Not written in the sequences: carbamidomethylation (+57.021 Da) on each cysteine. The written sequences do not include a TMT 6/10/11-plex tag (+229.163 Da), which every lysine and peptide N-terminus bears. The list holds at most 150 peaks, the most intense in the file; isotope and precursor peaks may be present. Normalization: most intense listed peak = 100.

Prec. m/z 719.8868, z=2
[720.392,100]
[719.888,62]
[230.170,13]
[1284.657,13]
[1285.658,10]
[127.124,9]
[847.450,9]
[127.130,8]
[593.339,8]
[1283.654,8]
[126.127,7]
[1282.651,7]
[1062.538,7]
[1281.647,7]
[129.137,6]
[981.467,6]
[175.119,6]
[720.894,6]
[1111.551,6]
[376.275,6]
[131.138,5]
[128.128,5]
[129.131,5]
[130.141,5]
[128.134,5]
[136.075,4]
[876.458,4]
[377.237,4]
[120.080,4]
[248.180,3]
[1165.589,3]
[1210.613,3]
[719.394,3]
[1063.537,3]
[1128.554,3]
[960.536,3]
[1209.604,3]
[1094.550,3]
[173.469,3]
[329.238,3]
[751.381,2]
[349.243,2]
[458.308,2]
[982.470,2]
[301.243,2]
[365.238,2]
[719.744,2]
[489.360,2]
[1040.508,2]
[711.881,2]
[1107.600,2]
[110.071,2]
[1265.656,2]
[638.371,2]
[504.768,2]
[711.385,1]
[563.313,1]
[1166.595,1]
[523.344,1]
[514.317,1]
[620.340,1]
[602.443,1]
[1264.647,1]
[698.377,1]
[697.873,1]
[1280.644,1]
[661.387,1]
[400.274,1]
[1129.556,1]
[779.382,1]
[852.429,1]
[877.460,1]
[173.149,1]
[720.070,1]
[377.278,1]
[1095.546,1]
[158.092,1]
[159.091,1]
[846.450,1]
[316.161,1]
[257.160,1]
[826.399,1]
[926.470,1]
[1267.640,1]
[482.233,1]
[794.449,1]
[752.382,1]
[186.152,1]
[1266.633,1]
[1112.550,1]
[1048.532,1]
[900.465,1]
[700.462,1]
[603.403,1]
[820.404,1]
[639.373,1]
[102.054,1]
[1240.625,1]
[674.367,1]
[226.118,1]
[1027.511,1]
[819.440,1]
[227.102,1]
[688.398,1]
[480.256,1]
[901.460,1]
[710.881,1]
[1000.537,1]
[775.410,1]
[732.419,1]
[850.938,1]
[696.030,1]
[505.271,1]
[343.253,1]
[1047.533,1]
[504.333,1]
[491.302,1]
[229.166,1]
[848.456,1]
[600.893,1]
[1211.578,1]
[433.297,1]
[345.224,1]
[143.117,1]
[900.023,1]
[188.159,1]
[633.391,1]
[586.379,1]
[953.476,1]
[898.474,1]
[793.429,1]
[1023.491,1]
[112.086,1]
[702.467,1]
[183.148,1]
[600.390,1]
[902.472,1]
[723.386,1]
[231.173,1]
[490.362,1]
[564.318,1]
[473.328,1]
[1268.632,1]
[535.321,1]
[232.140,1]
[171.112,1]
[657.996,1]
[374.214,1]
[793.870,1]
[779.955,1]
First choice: FWGMTELAVR (confidence 0.99)
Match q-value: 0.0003; From protein: Pyrimidine-specific carbamoyl phosphate synthase-aspartate carbamoyl transferase (CTHT_0032600, G0S583); Position in protein: 943-952; Protein's organism: Chaetomium thermophilum; Neutral mass: 1437.759 Da; Order not fixed by the main ion series: none
Explained peaks: 720.39 -> precursor(2+) iso1; 719.89 -> precursor(2+); 230.17 -> intact tag; 127.12 -> tag reporter; 127.13 -> tag reporter; 126.13 -> tag reporter; 1062.54 -> y9; 129.14 -> tag reporter; 981.47 -> b6; 175.12 -> y1; 720.89 -> precursor(2+) iso2; 131.14 -> tag reporter; 128.13 -> tag reporter; 129.13 -> tag reporter; 130.14 -> tag reporter; 128.13 -> tag reporter; 876.46 -> y8; 377.24 -> b1; 120.08 -> F immonium; 1165.59 -> b8; 1063.54 -> y9 iso1; 1094.55 -> b7; 751.38 -> b4; 349.24 -> a1; 458.31 -> y4; 982.47 -> b6 iso1; 1265.66 -> b9 iso1; 563.31 -> b2; 1166.60 -> b8 iso1; 620.34 -> b3; 1264.65 -> b9; 852.43 -> b5; 877.46 -> y8 iso1; 1095.55 -> b7 iso1; 158.09 -> y1-NH3; 159.09 -> W immonium; 257.16 -> y2-NH3; 752.38 -> b4 iso1; 102.05 -> E immonium; 819.44 -> y7; 688.40 -> y6; 710.88 -> precursor-H2O(2+); 345.22 -> y3; 953.48 -> a6; 112.09 -> R-NH3 immonium; 723.39 -> a4; 231.17 -> intact tag iso1; 564.32 -> b2 iso1; 535.32 -> a2

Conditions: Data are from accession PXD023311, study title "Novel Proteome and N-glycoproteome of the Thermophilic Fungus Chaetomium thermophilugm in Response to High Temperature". The sample material stems from Thermochaetoides thermophila. Recorded for this sample: strain: CGMCC 3.17990; material: mycelium; medium: CCM medium; time: 3 days growth; temperature: 30, 50 and 55 °C mixed in one TMT set; fraction: 7. The peptides come from proteins digested with trypsin. Precursors were fragmented using HCD; instrument: Q Exactive Plus.